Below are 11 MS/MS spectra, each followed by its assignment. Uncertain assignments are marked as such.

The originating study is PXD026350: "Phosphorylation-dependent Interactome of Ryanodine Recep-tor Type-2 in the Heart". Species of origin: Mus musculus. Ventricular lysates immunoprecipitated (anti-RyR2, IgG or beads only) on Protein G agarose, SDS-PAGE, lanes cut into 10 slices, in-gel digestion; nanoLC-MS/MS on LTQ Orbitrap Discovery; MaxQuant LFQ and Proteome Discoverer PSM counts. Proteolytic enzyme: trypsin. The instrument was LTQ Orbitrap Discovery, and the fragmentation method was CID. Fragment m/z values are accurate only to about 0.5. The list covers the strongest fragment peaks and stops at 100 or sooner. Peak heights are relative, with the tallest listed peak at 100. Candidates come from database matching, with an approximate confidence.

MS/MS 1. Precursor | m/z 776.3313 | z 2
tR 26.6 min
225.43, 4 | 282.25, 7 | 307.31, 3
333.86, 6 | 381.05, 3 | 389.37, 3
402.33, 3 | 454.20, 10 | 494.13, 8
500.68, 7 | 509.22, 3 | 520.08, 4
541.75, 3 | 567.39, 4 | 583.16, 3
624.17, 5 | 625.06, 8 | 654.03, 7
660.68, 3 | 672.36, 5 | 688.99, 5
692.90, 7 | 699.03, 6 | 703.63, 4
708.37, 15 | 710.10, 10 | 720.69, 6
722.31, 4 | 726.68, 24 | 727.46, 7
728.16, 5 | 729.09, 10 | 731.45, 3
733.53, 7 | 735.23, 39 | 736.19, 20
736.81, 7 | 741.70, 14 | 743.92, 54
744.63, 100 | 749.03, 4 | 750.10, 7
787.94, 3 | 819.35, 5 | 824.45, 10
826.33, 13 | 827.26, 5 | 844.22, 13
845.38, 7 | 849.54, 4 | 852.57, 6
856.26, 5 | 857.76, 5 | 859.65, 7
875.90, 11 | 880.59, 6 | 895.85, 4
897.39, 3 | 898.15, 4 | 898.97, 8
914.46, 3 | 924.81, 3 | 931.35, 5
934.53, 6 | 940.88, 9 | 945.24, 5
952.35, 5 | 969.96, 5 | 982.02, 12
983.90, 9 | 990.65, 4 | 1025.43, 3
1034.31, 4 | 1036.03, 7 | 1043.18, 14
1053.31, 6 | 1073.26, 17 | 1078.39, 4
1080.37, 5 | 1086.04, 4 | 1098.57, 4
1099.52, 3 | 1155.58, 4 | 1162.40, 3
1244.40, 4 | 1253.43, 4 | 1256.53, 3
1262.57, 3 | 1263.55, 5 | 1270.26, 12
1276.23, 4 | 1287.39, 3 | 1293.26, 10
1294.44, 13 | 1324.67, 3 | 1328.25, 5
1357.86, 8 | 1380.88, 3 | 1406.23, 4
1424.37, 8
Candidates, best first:
#1 [+57.0215]-HSGDFGADAQGAM[+15.9949]SK (prob. 25%)
#2 H[+57.0215]SGDFGADAQGAM[+15.9949]SK (prob. 15%)
#3 none of these (prob. 60%)
The site of the modification is ambiguous.
Ion assignments (first sequence): 381.05 -> y3; 454.20 -> b4; 509.22 -> y5; 583.16 -> b5-H2O; 708.37 -> y7; 729.09 -> b7; 826.33 -> b8-H2O; 827.26 -> b8-H2O iso1; 844.22 -> b8; 845.38 -> b8 iso1; 1043.18 -> b10; 1080.37 -> y11-H2O; 1253.43 -> y13-NH3; 1270.26 -> y13

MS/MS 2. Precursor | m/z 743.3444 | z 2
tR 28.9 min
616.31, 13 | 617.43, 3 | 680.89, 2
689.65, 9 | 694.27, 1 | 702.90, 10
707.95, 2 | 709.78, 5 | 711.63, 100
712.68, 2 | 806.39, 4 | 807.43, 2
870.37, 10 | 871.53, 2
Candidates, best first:
#1 [+57.0215]-TREGDSM[+15.9949]ALYNR (prob. 30%)
#2 none of these (prob. 70%)
Ion assignments: 616.31 -> b5; 617.43 -> b5 iso1; 870.37 -> y7; 871.53 -> y7 iso1

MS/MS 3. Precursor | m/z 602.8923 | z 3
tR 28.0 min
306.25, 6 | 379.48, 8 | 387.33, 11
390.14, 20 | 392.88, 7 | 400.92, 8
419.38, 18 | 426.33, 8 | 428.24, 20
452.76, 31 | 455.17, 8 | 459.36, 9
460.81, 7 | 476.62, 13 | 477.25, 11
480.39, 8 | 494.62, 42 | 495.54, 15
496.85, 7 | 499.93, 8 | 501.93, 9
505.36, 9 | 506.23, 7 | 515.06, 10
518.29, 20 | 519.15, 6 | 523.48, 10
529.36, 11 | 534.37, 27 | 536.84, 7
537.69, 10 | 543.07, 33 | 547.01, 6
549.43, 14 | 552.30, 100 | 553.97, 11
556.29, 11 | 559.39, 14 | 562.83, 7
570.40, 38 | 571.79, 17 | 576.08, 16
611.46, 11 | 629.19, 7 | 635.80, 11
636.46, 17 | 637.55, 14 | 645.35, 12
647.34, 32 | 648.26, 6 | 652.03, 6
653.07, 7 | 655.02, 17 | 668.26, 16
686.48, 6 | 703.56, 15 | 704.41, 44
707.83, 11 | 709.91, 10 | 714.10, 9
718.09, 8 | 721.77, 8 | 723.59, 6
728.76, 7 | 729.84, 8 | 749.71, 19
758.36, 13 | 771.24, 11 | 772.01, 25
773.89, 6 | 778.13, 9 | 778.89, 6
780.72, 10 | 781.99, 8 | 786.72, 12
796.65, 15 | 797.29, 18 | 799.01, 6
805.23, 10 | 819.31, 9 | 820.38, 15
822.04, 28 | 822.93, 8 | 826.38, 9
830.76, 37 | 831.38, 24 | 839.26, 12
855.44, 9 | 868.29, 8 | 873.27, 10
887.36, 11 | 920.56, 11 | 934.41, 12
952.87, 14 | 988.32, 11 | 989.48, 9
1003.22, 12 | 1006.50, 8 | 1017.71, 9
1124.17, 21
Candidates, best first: unidentified

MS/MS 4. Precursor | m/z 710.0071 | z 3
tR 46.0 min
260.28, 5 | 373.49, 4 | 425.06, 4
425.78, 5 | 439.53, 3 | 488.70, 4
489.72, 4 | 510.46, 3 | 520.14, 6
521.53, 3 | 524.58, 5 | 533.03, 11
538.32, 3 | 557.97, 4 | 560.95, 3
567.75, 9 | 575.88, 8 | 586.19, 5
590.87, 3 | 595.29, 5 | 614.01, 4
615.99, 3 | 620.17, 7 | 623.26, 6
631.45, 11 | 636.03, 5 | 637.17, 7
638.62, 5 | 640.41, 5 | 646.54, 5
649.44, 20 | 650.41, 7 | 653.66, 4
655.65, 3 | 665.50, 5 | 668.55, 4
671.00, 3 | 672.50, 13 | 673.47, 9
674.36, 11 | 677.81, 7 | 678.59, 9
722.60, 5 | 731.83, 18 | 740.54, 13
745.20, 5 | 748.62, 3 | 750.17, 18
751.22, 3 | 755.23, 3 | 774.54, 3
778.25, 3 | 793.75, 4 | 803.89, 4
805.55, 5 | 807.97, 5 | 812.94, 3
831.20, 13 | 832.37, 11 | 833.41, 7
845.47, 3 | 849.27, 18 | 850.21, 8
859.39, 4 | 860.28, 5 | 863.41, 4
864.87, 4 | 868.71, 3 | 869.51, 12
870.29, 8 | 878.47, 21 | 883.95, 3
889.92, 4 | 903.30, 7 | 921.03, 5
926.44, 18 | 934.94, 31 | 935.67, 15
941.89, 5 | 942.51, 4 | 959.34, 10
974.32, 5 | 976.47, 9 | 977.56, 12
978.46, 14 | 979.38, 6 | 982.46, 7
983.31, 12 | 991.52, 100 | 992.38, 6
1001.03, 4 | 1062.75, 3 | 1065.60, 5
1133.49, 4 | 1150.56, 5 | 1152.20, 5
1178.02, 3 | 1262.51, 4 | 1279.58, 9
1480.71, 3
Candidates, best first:
#1 QM[+31.9898]VDMLVESSNNVEM[+15.9949]ILK (prob. 60%)
#2 QMVDM[+31.9898]LVESSNNVEM[+15.9949]ILK (prob. 25%)
#3 none of these (prob. 15%)
The site of the modification is ambiguous.
Ion assignments (first sequence): 260.28 -> y2; 520.14 -> y4; 567.75 -> b10-H2O(2+); 575.88 -> y10(2+); 620.17 -> b5-NH3; 631.45 -> y11-H2O(2+) or y5-H2O; 637.17 -> b5; 640.41 -> y11(2+); 649.44 -> y5; 650.41 -> y5 iso1; 740.54 -> b13(2+); 750.17 -> b6; 751.22 -> b6 iso1; 831.20 -> b7-H2O; 849.27 -> b7; 850.21 -> b7 iso1; 869.51 -> y15(2+) or b15-H2O(2+); 878.47 -> b15(2+); 934.94 -> b16(2+); 959.34 -> y8-NH3; 976.47 -> y8; 978.46 -> b8; 979.38 -> b8 iso1; 991.52 -> b17(2+); 1150.56 -> y10; 1279.58 -> y11

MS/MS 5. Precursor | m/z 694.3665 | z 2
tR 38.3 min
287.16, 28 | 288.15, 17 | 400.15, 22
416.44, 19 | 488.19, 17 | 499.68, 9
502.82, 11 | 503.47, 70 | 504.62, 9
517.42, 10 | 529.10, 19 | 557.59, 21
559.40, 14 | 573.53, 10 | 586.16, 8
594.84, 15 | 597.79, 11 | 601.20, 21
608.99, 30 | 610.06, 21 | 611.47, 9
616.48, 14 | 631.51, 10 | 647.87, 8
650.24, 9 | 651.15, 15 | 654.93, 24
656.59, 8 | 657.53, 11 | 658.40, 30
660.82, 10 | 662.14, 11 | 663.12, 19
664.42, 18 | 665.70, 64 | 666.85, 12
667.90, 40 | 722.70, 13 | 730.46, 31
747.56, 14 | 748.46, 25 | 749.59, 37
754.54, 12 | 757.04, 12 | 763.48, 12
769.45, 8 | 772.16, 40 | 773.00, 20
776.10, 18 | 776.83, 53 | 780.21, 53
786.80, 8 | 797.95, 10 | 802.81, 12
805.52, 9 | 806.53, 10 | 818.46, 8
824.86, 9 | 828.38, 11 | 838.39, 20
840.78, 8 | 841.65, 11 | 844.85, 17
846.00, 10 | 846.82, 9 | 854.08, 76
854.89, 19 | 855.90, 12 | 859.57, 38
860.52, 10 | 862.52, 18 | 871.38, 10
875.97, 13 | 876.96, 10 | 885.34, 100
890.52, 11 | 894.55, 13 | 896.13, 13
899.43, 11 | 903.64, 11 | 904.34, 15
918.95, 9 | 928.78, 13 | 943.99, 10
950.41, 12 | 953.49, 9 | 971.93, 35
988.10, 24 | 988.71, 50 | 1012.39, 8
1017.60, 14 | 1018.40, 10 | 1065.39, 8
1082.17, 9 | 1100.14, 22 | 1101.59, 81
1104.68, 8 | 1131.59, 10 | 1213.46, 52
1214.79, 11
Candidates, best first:
#1 [+57.0215]-TQLEENISQLR (prob. 75%)
#2 none of these (prob. 25%)
Ion assignments: 287.16 -> b2; 400.15 -> b3; 416.44 -> y3; 503.47 -> y4; 504.62 -> y4 iso1; 529.10 -> b4; 616.48 -> y5; 658.40 -> b5; 730.46 -> y6; 772.16 -> b6; 773.00 -> b6 iso1; 859.57 -> y7; 860.52 -> y7 iso1; 885.34 -> b7; 988.71 -> y8; 1101.59 -> y9; 1213.46 -> b10

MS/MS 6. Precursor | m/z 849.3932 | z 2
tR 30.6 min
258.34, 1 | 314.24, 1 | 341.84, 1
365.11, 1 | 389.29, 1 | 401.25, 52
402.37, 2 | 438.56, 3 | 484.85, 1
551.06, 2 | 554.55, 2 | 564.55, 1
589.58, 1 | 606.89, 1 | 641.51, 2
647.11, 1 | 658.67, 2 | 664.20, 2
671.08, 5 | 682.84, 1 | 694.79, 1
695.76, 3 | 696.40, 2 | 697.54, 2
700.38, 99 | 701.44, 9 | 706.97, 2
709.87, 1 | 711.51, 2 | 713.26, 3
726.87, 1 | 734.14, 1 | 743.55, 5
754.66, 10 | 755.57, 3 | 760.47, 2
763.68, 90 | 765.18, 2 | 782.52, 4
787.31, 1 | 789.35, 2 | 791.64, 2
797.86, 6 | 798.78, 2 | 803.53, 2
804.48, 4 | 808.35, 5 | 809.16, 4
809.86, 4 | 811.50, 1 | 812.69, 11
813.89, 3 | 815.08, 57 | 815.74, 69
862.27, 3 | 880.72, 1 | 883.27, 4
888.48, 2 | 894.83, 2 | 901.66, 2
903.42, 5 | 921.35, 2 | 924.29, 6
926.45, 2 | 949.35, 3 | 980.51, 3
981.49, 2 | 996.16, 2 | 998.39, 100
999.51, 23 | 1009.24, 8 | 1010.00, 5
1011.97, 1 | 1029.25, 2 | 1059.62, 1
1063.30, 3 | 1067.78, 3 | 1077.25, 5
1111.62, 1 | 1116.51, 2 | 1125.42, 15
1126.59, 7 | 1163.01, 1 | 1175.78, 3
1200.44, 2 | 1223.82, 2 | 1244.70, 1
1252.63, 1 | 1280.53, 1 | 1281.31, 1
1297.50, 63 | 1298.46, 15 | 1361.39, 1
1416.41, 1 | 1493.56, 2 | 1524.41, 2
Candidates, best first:
#1 [+57.0215]-DLPNRTEDPSDPER (prob. 50%)
#2 D[+57.0215]LPNRTEDPSDPER (prob. 25%)
#3 none of these (prob. 25%)
The site of the modification is ambiguous.
Ion assignments (first sequence): 401.25 -> y3; 402.37 -> y3 iso1; 700.38 -> y6; 701.44 -> y6 iso1; 706.97 -> y12(2+); 754.66 -> b6 or y13-H2O(2+); 763.68 -> y13(2+); 815.74 -> y7; 883.27 -> b7; 980.51 -> b8-H2O; 998.39 -> b8; 999.51 -> b8 iso1; 1297.50 -> b11; 1298.46 -> b11 iso1

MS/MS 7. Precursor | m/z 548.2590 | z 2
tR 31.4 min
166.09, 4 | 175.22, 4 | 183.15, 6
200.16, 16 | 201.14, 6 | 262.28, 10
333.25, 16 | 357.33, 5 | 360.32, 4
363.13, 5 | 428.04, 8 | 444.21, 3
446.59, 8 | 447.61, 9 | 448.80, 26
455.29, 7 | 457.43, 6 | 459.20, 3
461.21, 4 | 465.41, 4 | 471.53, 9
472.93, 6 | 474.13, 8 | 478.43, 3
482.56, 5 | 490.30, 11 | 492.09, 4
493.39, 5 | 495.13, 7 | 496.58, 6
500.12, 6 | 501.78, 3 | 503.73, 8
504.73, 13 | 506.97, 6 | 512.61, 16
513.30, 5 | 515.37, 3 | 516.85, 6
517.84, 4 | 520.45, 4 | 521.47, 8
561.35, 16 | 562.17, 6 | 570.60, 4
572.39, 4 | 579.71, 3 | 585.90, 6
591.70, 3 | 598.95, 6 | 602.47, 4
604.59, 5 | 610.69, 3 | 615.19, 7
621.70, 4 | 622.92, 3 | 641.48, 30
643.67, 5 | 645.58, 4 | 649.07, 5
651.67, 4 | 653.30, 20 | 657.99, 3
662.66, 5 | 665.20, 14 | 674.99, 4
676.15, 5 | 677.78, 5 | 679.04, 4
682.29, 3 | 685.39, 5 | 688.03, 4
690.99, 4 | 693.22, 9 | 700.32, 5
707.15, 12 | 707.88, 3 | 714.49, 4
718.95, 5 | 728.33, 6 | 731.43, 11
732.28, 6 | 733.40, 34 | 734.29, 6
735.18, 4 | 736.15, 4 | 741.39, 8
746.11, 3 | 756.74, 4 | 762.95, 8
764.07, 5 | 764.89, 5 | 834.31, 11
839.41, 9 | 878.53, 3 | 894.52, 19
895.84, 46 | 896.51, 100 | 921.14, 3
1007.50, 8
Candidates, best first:
#1 AQYD[+57.0215]DIASR (prob. 70%)
#2 none of these (prob. 30%)
Ion assignments: 175.22 -> y1; 183.15 -> b2-NH3; 200.16 -> b2; 262.28 -> y2; 333.25 -> y3; 363.13 -> b3; 448.80 -> y7(2+); 561.35 -> y5; 562.17 -> y5 iso1; 733.40 -> y6; 734.29 -> y6 iso1; 834.31 -> b7; 878.53 -> y7-H2O; 896.51 -> y7; 1007.50 -> y8-NH3

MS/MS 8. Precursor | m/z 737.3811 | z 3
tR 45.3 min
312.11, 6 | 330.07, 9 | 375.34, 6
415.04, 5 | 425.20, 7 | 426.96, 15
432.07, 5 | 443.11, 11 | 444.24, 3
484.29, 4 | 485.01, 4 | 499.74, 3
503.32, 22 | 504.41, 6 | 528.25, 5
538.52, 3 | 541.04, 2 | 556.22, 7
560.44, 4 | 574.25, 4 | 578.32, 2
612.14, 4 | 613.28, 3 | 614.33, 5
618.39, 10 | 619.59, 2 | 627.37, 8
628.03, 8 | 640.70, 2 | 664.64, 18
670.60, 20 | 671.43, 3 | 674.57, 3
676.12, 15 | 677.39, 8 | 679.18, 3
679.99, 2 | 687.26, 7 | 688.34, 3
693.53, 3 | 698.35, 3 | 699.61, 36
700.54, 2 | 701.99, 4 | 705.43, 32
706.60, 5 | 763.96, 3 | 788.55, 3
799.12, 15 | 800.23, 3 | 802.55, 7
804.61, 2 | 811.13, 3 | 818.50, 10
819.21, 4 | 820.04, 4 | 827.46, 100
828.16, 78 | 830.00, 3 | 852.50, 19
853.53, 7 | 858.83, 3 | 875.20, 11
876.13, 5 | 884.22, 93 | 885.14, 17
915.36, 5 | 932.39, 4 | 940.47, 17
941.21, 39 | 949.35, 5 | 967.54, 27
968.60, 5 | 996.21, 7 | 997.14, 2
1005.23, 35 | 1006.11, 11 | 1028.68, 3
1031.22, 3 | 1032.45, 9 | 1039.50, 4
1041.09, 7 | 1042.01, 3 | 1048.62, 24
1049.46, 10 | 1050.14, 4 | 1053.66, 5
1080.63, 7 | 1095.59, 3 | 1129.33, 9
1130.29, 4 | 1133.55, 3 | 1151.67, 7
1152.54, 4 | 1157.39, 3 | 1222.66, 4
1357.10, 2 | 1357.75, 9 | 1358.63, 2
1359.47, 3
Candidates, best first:
#1 ISELLGMDKAALDFSDAREK picked at isotope +1 (prob. 99%)
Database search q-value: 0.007
Ion assignments: 426.96 -> y7(2+); 503.32 -> y4; 504.41 -> y4 iso1; 618.39 -> y5; 619.59 -> y5 iso1; 627.37 -> y17(3+); 670.60 -> b13-H2O(2+) or y18(3+); 676.12 -> y12(2+); 699.61 -> y19(3+); 705.43 -> y6; 706.60 -> y6 iso1; 799.12 -> y14(2+); 818.50 -> y15-H2O(2+); 827.46 -> y15(2+); 852.50 -> y7; 853.53 -> y7 iso1; 875.20 -> y16-H2O(2+); 884.22 -> y16(2+); 940.47 -> y17(2+); 967.54 -> y8; 968.60 -> y8 iso1; 1005.23 -> y18(2+); 1032.45 -> b19(2+); 1048.62 -> y19(2+); 1080.63 -> y9; 1151.67 -> y10; 1152.54 -> y10 iso1; 1222.66 -> y11; 1357.75 -> b13; 1358.63 -> b13 iso1

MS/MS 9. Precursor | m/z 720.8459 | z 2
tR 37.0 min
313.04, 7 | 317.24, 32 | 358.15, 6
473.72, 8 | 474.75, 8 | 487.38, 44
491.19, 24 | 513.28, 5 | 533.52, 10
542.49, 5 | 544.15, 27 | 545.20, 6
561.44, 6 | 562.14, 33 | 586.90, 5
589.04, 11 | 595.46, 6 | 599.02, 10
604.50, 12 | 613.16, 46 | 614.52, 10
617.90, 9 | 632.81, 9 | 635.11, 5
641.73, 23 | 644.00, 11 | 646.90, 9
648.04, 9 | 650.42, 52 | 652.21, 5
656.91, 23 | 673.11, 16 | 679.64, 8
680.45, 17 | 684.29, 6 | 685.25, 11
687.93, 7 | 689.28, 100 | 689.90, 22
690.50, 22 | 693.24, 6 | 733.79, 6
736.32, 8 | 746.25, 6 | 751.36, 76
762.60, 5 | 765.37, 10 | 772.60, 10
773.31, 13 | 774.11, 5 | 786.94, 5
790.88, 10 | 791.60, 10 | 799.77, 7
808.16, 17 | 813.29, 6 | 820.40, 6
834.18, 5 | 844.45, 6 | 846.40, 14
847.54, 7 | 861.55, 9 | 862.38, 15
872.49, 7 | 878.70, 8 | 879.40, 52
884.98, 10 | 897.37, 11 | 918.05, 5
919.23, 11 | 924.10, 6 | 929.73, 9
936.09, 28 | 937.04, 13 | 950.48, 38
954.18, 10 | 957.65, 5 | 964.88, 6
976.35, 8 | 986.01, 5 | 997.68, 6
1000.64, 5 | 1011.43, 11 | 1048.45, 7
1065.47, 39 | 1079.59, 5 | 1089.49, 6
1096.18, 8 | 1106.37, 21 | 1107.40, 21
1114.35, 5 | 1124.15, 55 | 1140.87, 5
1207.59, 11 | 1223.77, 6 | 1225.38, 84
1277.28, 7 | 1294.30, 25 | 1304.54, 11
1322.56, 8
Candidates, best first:
#1 [+57.0215]-ASC[+57.0215]DAQTYGIGLK (prob. 50%)
#2 none of these (prob. 50%)
Ion assignments: 317.24 -> y3; 358.15 -> b3-H2O; 487.38 -> y5; 491.19 -> b4; 533.52 -> y10(2+); 544.15 -> b5-H2O; 545.20 -> b5-H2O iso1; 562.14 -> b5; 613.16 -> y11(2+); 650.42 -> y6; 656.91 -> y12(2+); 673.11 -> b6-NH3; 751.36 -> y7; 773.31 -> b7-H2O; 862.38 -> y8-NH3; 879.40 -> y8; 950.48 -> y9; 954.18 -> b8; 1011.43 -> b9; 1048.45 -> y10-NH3; 1065.47 -> y10; 1106.37 -> b10-H2O; 1107.40 -> b10-NH3; 1207.59 -> y11-H2O; 1225.38 -> y11

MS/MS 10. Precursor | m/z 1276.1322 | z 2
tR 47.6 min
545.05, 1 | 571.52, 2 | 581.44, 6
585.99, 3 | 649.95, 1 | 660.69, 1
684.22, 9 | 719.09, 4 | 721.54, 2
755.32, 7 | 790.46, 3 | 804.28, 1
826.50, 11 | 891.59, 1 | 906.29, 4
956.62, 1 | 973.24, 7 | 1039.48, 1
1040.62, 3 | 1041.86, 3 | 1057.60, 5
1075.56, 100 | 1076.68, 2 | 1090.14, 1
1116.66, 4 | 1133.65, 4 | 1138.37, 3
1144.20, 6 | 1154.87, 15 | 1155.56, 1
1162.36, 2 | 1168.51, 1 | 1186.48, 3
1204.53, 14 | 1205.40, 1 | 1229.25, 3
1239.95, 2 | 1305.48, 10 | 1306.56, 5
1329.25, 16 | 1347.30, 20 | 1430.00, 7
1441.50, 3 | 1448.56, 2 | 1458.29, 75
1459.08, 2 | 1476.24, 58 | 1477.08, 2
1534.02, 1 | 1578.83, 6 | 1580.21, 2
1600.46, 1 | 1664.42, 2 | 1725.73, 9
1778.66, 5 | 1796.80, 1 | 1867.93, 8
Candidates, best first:
#1 [+57.0215]-VASGQALAAFC[+57.0215]LTEPSSGSDVASIR (prob. 70%)
#2 none of these (prob. 30%)
Ion assignments: 684.22 -> b7; 755.32 -> b8; 804.28 -> y8; 826.50 -> b9; 973.24 -> b10; 1057.60 -> y11-H2O; 1075.56 -> y11; 1076.68 -> y11 iso1; 1116.66 -> b11-NH3; 1133.65 -> b11; 1186.48 -> y12-H2O; 1204.53 -> y12; 1205.40 -> y12 iso1; 1305.48 -> y13; 1306.56 -> y13 iso1; 1347.30 -> b13; 1448.56 -> a14; 1578.83 -> y15; 1725.73 -> y16; 1778.66 -> y17-H2O; 1867.93 -> y18

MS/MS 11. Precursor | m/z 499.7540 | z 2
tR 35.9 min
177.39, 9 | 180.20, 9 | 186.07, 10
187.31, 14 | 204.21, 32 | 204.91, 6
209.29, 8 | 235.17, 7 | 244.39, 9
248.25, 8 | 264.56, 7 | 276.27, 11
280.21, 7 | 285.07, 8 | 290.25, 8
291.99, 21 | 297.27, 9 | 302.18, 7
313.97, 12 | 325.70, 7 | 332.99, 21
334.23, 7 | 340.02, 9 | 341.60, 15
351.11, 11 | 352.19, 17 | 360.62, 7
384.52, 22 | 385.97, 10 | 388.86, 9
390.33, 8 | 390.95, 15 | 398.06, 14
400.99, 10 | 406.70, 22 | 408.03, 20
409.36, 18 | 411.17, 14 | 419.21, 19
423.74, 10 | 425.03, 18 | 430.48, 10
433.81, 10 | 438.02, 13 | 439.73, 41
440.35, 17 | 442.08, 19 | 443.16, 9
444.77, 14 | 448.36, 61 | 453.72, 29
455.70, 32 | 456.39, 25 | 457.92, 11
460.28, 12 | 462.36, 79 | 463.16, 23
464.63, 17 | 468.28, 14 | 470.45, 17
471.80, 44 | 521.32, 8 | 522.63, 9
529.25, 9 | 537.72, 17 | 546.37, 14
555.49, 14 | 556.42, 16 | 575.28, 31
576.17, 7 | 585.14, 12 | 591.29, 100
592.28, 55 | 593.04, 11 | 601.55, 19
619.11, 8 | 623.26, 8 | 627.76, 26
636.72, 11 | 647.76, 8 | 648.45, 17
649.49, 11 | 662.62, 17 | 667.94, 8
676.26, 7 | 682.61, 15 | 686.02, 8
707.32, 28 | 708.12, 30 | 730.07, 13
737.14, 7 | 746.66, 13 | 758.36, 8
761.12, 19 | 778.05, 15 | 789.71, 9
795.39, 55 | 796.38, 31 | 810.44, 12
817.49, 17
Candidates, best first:
#1 YKE[+57.0215]LGFQG (prob. 45%)
#2 [+57.0215]-YKELGFQG (prob. 35%)
#3 YK[+57.0215]ELGFQG (prob. 5%)
The site of the modification is ambiguous.
Ion assignments (first sequence): 186.07 -> y2-H2O; 204.21 -> y2; 291.99 -> b2; 351.11 -> y3; 408.03 -> y4; 460.28 -> b3-H2O; 462.36 -> b7(2+); 521.32 -> y5; 591.29 -> b4; 648.45 -> b5; 707.32 -> y6; 795.39 -> b6; 796.38 -> b6 iso1